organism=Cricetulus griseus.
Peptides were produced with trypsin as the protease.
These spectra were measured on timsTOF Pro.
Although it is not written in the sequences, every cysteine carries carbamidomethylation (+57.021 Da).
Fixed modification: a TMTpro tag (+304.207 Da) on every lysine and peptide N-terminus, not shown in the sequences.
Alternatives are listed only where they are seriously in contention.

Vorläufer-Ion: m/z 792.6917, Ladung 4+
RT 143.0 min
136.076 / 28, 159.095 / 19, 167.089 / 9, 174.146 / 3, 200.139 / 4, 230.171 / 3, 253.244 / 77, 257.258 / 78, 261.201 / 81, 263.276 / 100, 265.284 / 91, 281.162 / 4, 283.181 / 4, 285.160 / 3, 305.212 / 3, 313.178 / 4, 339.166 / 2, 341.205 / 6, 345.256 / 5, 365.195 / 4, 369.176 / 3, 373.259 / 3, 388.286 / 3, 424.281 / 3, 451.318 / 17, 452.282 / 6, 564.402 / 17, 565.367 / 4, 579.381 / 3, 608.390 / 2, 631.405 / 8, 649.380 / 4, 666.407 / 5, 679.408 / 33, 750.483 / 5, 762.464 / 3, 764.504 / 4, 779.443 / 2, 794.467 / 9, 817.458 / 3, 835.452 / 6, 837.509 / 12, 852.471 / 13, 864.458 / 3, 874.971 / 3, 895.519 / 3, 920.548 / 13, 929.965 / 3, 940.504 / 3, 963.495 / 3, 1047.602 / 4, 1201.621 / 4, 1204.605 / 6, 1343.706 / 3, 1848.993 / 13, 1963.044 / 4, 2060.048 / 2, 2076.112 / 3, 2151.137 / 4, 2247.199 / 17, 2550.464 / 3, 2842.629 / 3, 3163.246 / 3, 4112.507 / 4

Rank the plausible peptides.
  FINLQPSTLTDKWYGESQK (prob. 99%)

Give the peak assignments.
* 679.408 = b3
* 136.076 = immonium Y
* 451.318 = y1
* 852.471 = y5
* 920.548 = b5
* 835.452 = y5-17
* 452.282 = b1
* 666.407 = y3
* 1201.621 = y7
* 1963.044 = y11
* 565.367 = b2
* 649.380 = y3-17
* 2151.137 = y13
* 874.971 = y9^2
* 817.458 = y8^2
* 305.212 = intact tag
* 424.281 = a1
* 579.381 = y2

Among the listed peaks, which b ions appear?
b1, b2, b3 and b5.

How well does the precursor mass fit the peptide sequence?
Calculation gives m/z 792.6944, hence an error of -3.4 ppm.